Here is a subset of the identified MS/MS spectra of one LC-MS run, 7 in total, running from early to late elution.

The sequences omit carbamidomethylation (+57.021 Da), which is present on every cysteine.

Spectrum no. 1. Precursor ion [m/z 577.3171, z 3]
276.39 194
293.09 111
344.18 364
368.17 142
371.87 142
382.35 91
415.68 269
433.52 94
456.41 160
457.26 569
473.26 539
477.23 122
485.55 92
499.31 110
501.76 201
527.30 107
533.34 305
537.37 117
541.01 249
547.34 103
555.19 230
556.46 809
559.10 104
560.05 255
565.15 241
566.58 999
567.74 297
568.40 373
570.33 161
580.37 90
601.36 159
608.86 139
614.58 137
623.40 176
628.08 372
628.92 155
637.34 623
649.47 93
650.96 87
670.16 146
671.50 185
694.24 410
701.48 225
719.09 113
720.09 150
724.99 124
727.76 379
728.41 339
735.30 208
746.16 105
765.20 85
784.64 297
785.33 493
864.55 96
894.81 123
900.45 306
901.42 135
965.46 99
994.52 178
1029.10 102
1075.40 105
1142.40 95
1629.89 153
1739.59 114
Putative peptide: IR(+6)PTVQEDGGDVIYR(+6) 99%
Modifications: a heavy SILAC label on R2 and a heavy SILAC label on R15
Mass error: +5.6 ppm
Assigned peaks: y4 at 556.46; b12^2+ at 637.34; y3 at 457.26; b8^2+ at 473.26; y7 at 785.33; b13^2+ at 694.24; y13^2+ at 727.76; y2 at 344.18; y6 at 728.41; y8 at 900.45; b7^2+ at 415.68; b6 at 701.48; b9^2+ at 501.76; y5 at 671.50; y10-H2O^2+ at 570.33; y8 13C at 901.42; y13-H2O^2+ at 719.09

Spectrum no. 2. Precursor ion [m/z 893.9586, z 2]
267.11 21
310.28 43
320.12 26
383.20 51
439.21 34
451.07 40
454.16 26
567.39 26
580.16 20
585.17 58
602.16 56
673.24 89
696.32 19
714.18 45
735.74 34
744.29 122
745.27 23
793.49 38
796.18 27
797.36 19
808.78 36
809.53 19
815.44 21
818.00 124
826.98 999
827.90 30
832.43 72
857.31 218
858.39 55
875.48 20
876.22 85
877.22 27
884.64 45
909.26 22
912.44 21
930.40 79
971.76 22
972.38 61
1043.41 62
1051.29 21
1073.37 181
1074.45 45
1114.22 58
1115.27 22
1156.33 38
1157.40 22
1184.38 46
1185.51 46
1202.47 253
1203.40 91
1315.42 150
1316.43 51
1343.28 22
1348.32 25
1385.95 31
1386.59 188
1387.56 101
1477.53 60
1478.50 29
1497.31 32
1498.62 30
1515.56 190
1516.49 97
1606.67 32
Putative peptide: K(+6)HEAIETDIAAYEER(+6) 99%
Modifications: a heavy SILAC label on K1 and a heavy SILAC label on R15
Mass error: +5.1 ppm
Assigned peaks: y14^2+ at 826.98; y10 at 1202.47; y7 at 857.31; y13 at 1515.56; y12 at 1386.59; y9 at 1073.37; y11 at 1315.42; y14-H2O^2+ at 818.00; y6 at 744.29; y12 13C at 1387.56; y13 13C at 1516.49; y10 13C at 1203.40; y5 at 673.24; b8 at 930.40; b9 at 1043.41; y8 at 972.38; b13 at 1477.53; y4 at 602.16; y7 13C at 858.39; b3-H2O at 383.20; y11 13C at 1316.43; b11 at 1185.51; y10-H2O at 1184.38; y9 13C at 1074.45; b6 at 714.18; y3 at 439.21; b14 at 1606.67; y13-NH3 at 1498.62; b13 13C at 1478.50; b4-H2O at 454.16; y6 13C at 745.27; b8-H2O at 912.44; b7 at 815.44; b6-H2O at 696.32

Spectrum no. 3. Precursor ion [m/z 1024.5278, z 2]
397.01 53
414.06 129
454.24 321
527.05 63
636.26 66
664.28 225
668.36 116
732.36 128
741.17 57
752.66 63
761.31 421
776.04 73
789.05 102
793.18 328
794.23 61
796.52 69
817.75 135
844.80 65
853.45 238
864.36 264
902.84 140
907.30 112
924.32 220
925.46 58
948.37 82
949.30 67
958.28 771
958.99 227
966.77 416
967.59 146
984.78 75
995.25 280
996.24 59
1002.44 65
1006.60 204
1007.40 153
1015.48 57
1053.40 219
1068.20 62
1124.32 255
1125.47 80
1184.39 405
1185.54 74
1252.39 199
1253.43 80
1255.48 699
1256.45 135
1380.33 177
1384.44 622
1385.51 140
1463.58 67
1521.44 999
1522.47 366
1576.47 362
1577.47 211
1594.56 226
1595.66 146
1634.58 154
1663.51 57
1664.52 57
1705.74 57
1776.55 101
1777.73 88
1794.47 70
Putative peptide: DQVAIHEAMEQQTISITK(+6) 99%
Modifications: a heavy SILAC label on K18
Mass error: +2.9 ppm
Assigned peaks: y13 at 1521.44; y11 at 1255.48; y12 at 1384.44; y13^2+ at 761.31; y17^2+ at 966.77; y10 at 1184.39; y13 13C at 1522.47; b14-H2O at 1576.47; b7 at 793.18; y4 at 454.24; b9 at 995.25; b8 at 864.36; b10 at 1124.32; y15^2+ at 853.45; b14 at 1594.56; b6 at 664.28; y8 at 924.32; y9 at 1053.40; b14-H2O 13C at 1577.47; b11 at 1252.39; b12 at 1380.33; y14 at 1634.58; b14 13C at 1595.66; y16^2+ at 902.84; y12 13C at 1385.51; y11 13C at 1256.45; y14^2+ at 817.75; b4 at 414.06; y6 at 668.36; y8-NH3 at 907.30; b17^2+ at 948.37; b11 13C at 1253.43; b10 13C at 1125.47; y10 13C at 1185.54; b7-NH3 at 776.04; b13-H2O at 1463.58; a6 at 636.26; b5 at 527.05; b7 13C at 794.23; b9 13C at 996.24; y8 13C at 925.46; prec-H2O^2+ at 1015.48; b13^2+ at 741.17; y15 at 1705.74; b15-H2O at 1663.51; b4-NH3 at 397.01

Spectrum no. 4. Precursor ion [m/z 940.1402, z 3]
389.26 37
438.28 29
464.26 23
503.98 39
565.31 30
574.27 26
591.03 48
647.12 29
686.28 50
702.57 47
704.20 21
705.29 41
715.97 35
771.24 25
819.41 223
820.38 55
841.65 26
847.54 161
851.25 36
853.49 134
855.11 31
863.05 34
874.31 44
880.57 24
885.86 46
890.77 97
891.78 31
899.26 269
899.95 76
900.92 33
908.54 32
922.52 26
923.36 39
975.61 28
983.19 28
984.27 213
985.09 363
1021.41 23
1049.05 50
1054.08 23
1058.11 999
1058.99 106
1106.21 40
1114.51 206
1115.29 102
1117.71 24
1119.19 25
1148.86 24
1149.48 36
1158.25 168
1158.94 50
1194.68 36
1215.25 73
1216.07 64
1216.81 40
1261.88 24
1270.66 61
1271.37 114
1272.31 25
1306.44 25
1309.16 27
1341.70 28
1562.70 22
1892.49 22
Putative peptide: FIQDSIFGLCPHMTEDNK(+6)DLIQGK(+6) 99%
Modifications: a heavy SILAC label on K18 and a heavy SILAC label on K24
Mass error: +4.2 ppm
Assigned peaks: y18^2+ at 1058.11; y15^2+ at 899.26; y14^2+ at 819.41; y17^2+ at 984.27; y19^2+ at 1114.51; y20^2+ at 1158.25; y22-H2O^3+ at 847.54; y22^3+ at 853.49; b6-H2O at 686.28; y12^2+ at 702.57; b3 at 389.26; b7 at 851.25; b8 at 908.54; b5-NH3 at 574.27; y13^2+ at 771.24; b9 at 1021.41; y8^2+ at 464.26; b6 at 704.20

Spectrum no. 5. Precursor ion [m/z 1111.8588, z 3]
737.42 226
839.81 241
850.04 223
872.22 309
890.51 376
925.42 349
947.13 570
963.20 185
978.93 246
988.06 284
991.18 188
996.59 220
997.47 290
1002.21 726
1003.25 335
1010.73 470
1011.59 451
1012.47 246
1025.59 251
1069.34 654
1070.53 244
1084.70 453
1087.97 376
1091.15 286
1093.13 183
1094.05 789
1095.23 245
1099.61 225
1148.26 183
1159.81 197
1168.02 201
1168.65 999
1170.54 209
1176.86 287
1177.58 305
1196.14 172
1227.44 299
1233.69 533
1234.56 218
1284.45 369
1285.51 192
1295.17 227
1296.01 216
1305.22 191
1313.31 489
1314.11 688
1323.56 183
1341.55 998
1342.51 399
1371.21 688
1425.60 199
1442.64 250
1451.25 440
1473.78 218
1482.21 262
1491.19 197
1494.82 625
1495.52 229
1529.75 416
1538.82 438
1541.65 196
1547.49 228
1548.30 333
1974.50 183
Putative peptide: ESESCDCLQGFQLTHSLGGGTGSGMGTLLISK(+6) 99%
Modifications: a heavy SILAC label on K32
Mass error: +3.8 ppm
Assigned peaks: y15 at 1341.55; y27^2+ at 1371.21; y26^2+ at 1314.11; y11 at 1069.34; y29^2+ at 1494.82; y20^2+ at 947.13; y25^2+ or b24^2+ at 1233.69; b11 at 1313.31; y21^2+ at 1010.73; y22^2+ at 1084.70; y28^2+ at 1451.25; y15 13C at 1342.51; y19^2+ at 890.51; y14 at 1284.45; y9 at 925.42; y24^2+ at 1177.58; y13 at 1227.44; b9-H2O at 1091.15; b29-H2O^2+ at 1482.21; b18^2+ at 1025.59; y10 at 1012.47; y11 13C at 1070.53; y18^2+ at 839.81; b30^2+ at 1547.49; y7 at 737.42; b7-H2O at 850.04; b17^2+ or y29^3+ at 996.59; y12 at 1170.54; y24-H2O^2+ at 1168.02; b28-H2O^2+ at 1425.60; b29^2+ at 1491.19; y17 at 1541.65; y14 13C at 1285.51; b8-H2O at 963.20; y15-H2O at 1323.56; b10-H2O at 1148.26

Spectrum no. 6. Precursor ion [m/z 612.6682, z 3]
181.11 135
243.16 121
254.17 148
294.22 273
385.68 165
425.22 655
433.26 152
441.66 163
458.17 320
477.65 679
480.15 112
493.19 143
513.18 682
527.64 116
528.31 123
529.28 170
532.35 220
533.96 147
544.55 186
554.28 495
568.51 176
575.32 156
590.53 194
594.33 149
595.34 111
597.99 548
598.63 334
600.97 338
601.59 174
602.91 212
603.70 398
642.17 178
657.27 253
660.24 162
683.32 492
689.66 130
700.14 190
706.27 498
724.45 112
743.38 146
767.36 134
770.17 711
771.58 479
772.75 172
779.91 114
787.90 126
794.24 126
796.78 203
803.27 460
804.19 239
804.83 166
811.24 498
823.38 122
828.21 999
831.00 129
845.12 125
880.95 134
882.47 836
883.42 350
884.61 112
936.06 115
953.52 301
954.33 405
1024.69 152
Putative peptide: MVGGIAQIIAAQEEMLR(+6) 99%
Modifications: a heavy SILAC label on R17
Mass error: +4.7 ppm
Assigned peaks: b16^2+ at 828.21; y7 at 882.47; b11^2+ at 513.18; b10^2+ or y8^2+ at 477.65; y3 at 425.22; b14^2+ at 706.27; y6 at 811.24; y4 at 554.28; y5 at 683.32; y15^2+ at 803.27; b5 at 458.17; y8 at 953.52; y2 at 294.22; b7 at 657.27; y10^2+ at 590.53; b12-H2O^2+ at 568.51; b6 at 529.28; b8^2+ at 385.68; y9^2+ at 533.96; y1 at 181.11

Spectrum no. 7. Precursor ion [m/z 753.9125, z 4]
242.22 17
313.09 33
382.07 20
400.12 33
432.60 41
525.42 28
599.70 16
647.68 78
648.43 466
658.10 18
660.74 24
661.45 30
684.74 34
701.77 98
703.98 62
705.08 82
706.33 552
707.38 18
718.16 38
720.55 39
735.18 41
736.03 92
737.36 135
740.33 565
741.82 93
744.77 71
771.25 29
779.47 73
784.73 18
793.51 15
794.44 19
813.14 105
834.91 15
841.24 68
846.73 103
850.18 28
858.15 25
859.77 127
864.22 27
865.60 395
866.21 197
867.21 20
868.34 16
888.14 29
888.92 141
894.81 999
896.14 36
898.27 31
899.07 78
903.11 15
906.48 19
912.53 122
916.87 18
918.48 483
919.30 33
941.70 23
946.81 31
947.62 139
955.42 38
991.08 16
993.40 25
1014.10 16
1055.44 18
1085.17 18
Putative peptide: DGSASGTTLLEALDCILPPTR(+6)PTDK(+6)PLR(+6) 99%
Modifications: a heavy SILAC label on R21, a heavy SILAC label on K25 and a heavy SILAC label on R28
Mass error: +3.8 ppm
Assigned peaks: y24^3+ at 894.81; y25^3+ at 918.48; y11^2+ at 648.43; y23^3+ at 866.21; y24-H2O^3+ at 888.92; b19-H2O^2+ or y26^3+ at 947.62; b15-H2O^2+ at 737.36; b17^2+ at 859.77; y21^3+ at 813.14; y19^3+ at 741.82; y12^2+ at 705.08; b4-H2O at 313.09; b5-H2O at 400.12; y4 at 525.42

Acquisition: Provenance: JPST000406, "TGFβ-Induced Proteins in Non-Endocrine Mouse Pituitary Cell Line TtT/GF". Species sampled: Mus musculus. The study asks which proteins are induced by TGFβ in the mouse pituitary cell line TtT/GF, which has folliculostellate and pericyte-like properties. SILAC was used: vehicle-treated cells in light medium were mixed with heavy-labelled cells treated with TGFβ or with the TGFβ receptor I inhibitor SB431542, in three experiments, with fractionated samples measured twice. The sample: strain: TtT/GF; material: cultured cells; silac mix: vehicle (light) and SB431542 TGFβ receptor I inhibitor (heavy); fraction: fraction 4. Digest: trypsin. Spectra from LTQ Orbitrap. The fragment scans are low resolution (about ±0.5 m/z).